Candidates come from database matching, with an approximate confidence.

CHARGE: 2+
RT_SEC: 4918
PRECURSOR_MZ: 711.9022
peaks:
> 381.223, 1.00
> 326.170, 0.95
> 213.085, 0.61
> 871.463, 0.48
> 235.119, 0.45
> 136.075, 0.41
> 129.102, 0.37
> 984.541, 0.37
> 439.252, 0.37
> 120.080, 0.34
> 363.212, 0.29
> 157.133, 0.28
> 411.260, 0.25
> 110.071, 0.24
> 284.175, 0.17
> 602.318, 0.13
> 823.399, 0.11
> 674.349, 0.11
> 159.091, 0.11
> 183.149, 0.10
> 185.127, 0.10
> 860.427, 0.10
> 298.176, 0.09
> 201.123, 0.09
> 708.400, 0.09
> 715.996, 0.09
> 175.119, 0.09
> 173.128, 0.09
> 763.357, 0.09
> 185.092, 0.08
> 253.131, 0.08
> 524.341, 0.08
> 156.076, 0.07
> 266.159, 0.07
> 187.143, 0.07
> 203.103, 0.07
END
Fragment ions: 381.223 = y3+ | 708.400 = y6+ | 871.463 = y7+ | 984.541 = y8+ | 326.170 = b3+ | 439.252 = b4+ | 129.102 = y1-H2O+ | 266.159 = y2-H2O+ | 363.212 = y3-H2O+ | 183.149 = a2+ | 298.176 = a3+ | 411.260 = a4+ | 185.092 = internal-PD-CO | 213.085 = internal-PD | 235.119 = internal-PH | 602.318 = internal-PDIIY | 110.071 = imm. H | 136.075 = imm. Y
Suggested sequence: IPDIIYIVDPHK
Assignment confidence: very strong
Also possible: none in contention
Modified residues: none
Precursor error: -1.4 ppm
Intensity explained: 75%
Backbone bonds with an ion: 5 of 11
From protein: Small ribosomal subunit protein uS2 (rpsB, Q8DS11)
Location: 157-168
Taxon: Streptococcus mutans
Measured neutral mass: 1421.790 Da
Order not fixed by the main ion series: I1-D3, I7-D9, P10-K12

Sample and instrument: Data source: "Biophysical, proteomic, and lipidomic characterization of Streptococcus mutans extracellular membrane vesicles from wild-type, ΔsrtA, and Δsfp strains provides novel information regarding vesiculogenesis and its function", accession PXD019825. In terms of species, the sample is from Streptococcus mutans serotype C. Sample conditions: material: cytoplasmic membrane; medium: Terleckyj defined medium; genotype: srtA deletion. Digestion enzyme: trypsin. Spectra from Q Exactive HF.